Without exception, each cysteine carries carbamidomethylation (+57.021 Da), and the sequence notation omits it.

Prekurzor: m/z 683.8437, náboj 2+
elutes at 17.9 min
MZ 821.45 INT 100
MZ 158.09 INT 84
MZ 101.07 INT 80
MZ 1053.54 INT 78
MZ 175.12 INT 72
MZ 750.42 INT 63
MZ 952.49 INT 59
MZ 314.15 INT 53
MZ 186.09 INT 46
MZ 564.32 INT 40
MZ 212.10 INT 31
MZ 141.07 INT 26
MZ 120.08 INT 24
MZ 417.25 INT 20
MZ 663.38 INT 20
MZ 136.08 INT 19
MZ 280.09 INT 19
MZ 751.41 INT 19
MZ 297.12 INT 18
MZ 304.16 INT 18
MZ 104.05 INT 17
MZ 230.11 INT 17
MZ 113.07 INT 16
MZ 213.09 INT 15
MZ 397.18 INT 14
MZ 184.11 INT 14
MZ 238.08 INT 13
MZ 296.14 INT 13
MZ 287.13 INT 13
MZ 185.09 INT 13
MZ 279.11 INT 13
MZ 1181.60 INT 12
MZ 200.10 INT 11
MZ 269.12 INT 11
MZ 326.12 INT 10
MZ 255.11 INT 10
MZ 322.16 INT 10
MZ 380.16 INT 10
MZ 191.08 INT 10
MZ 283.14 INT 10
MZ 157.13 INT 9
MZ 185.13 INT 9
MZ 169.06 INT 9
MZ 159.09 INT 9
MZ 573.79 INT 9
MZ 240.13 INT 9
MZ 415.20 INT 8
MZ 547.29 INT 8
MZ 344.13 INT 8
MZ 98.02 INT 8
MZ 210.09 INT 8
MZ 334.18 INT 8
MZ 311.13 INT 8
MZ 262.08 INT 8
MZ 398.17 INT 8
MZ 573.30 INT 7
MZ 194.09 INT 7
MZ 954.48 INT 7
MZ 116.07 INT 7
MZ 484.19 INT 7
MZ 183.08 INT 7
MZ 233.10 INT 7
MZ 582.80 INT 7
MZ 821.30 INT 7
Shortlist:
  NAQTMASVFIER, secure
Modified residues: none
Theoretical neutral mass: 1365.6711 Da
Precursor mass error: +1.3 ppm
Backbone bonds with an ion: 10 of 11
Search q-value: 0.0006
Precursor neutral mass: 1365.673 Da
Peaks accounted for: imm(Q) = 101.07, imm(M) = 104.05, imm(F) = 120.08, a2 = 158.09, b2-NH3 = 169.06, y1 = 175.12, b2 = 186.09, internal-AQ = 200.10, internal-QT-H2O = 212.10, internal-QT = 230.11, internal-TM = 233.10, y2-NH3 = 287.13, b3-H2O = 296.14, b3-NH3 = 297.12, y2 = 304.16, b3 = 314.15, internal-SVF = 334.18, b4-H2O = 397.18, b4-NH3 = 398.17, b4 = 415.20, y3 = 417.25, y4-NH3 = 547.29, y4 = 564.32, y5 = 663.38, y6 = 750.42, y7 = 821.45, y8 = 952.49, y9 = 1053.54, y10 = 1181.60

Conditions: For digestion, trypsin was used. Spectra from Q Exactive, fragmentation method HCD.